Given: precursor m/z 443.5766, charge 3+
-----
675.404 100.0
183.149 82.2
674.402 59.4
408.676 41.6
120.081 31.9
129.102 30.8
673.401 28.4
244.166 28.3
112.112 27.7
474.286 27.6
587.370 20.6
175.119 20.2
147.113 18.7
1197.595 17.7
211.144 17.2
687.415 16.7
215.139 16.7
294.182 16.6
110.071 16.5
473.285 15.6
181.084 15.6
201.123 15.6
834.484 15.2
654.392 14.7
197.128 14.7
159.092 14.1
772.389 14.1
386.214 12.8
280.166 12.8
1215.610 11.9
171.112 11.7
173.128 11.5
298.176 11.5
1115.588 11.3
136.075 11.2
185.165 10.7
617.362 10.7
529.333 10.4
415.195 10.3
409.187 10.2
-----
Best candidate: ELISSLGSVGGPGR
How sure: tentative
Ions assigned: 175.119 y1, 215.139 a2, 386.214 y4

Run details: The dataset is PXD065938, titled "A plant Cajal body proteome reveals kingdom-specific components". Sample: Nicotiana benthamiana. The sample: material: leaf nuclear fractions and isolated Cajal bodies; extract: fluorescence-activated sorted nuclei and particles, crosslink reversed; method: label-free, Orbitrap Exploris 480, top20 HCD; pooled peak list. Protease used: trypsin. Charge deconvolution was applied to those fragments whose charge was readable.